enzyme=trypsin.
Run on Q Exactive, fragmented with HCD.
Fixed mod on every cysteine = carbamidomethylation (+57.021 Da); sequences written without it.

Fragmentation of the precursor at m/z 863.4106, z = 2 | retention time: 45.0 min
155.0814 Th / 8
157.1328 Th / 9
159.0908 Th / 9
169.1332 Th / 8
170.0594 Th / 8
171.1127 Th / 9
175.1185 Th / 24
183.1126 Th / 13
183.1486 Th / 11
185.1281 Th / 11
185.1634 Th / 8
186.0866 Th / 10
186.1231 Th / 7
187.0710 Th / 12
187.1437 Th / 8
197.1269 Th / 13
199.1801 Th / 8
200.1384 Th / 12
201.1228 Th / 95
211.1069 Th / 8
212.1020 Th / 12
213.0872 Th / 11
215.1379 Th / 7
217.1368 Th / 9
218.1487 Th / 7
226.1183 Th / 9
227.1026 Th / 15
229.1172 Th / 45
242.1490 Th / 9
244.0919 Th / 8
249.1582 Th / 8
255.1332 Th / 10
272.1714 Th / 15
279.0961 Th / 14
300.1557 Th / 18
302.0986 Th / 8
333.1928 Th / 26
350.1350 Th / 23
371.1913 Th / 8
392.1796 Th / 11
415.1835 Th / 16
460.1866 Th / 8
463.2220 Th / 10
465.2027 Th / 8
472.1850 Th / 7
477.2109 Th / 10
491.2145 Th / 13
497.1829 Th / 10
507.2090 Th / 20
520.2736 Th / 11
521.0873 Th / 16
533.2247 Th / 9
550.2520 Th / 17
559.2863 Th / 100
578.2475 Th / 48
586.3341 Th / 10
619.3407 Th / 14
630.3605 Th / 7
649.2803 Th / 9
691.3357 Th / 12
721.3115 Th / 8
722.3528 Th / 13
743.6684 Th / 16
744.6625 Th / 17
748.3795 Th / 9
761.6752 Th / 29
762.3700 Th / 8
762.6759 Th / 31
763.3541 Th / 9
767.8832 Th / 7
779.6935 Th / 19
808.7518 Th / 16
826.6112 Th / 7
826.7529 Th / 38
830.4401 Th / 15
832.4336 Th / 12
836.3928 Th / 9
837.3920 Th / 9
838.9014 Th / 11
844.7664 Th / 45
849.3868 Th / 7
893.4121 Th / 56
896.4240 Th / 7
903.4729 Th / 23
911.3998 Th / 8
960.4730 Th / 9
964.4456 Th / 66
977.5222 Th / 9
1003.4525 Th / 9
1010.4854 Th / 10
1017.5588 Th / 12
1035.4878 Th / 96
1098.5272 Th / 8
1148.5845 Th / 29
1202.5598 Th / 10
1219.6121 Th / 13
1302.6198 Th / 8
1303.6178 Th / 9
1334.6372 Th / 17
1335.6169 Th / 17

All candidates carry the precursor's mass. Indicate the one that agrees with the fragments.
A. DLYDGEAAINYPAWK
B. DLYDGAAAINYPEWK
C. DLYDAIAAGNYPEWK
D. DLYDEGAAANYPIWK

Answer C: DLYDAIAAGNYPEWK.

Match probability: 0.99
Fragment ions: 333.1928 (y2) | 559.2863 (y4) | 722.3528 (y5) | 836.3928 (y6) | 893.4121 (y7) | 964.4456 (y8) | 1035.4878 (y9) | 1148.5845 (y10) | 1219.6121 (y11) | 1334.6372 (y12) | 229.1172 (b2) | 392.1796 (b3) | 507.2090 (b4) | 578.2475 (b5) | 691.3357 (b6) | 762.3700 (b7) | 211.1069 (b2-H2O) | 201.1228 (a2) | 550.2520 (a5) | 157.1328 (internal AI-CO) | 185.1281 (internal AI) | 187.0710 (internal DA) | 227.1026 (internal PE) | 279.0961 (internal YD) | 300.1557 (internal DAI) | 350.1350 (internal YDA) | 371.1913 (internal DAIA) | 463.2220 (internal LYDA) | 159.0908 (imm. W) | 837.3920 (y6 isotope)